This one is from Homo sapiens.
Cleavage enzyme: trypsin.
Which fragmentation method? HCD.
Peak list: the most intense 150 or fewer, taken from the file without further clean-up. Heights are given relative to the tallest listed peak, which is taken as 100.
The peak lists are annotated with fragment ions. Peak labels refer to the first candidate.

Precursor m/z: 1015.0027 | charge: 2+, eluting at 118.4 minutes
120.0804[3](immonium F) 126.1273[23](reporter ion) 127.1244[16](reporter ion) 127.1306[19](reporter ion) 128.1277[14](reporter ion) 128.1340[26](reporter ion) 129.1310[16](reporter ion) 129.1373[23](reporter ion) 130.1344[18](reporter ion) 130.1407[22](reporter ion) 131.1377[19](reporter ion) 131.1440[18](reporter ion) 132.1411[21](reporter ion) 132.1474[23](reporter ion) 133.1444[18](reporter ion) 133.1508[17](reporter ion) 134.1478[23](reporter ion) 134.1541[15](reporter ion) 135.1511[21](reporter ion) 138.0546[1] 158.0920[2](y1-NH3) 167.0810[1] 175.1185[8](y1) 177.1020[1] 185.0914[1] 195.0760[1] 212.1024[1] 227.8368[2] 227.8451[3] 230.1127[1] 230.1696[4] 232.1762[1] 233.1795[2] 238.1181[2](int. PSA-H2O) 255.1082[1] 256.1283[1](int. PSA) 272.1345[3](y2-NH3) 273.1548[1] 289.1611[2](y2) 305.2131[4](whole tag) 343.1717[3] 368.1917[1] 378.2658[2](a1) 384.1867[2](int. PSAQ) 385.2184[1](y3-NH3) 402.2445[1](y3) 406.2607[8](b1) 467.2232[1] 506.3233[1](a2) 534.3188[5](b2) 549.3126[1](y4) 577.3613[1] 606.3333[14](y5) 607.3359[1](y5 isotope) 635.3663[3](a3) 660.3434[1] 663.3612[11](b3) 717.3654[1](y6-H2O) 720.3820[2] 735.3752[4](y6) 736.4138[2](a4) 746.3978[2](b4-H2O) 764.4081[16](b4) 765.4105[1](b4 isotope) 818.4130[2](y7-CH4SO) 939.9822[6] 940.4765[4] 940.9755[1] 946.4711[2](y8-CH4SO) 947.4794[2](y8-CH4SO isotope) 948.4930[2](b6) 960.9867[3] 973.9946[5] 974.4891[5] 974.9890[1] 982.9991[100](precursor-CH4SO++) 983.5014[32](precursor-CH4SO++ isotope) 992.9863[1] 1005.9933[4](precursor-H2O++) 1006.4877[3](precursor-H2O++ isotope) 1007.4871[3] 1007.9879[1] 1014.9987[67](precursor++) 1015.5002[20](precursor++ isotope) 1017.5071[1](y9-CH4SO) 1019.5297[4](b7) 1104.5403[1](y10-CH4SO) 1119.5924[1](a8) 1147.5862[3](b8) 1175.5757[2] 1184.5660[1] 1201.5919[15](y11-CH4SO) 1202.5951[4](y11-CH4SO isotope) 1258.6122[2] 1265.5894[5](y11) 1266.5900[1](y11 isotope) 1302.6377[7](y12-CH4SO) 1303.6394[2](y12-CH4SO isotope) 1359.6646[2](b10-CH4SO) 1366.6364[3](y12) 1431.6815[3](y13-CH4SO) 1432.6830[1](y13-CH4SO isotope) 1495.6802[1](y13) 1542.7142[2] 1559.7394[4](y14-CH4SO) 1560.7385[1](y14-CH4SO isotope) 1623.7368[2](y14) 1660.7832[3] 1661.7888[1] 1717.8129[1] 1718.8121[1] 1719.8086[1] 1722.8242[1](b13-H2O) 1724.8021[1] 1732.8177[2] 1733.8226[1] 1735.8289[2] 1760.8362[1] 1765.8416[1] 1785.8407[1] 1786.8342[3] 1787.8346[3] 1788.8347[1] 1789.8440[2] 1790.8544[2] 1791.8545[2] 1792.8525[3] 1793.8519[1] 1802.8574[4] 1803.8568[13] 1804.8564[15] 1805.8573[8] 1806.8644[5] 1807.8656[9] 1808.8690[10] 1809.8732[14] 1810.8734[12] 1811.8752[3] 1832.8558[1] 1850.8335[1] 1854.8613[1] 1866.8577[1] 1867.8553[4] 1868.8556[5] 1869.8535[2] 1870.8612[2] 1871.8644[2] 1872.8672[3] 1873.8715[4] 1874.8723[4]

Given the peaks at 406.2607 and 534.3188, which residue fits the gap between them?
A gap of 128.0581 fits glutamine (Q), residue mass 128.0586.

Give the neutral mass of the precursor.
In daltons, 2027.991, from (m/z − 1.00728) × 2.

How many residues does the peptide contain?
It contains 15 residues.

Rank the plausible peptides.
[+304.2071]-TQETPSAQM[+15.9949]EGFLNR [very high, 99%]

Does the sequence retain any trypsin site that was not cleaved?
No.

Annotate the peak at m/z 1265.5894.
The ion at m/z 1265.5894 is y11, corresponding to the last 11 residues (PSAQMEGFLNR), charge 1+.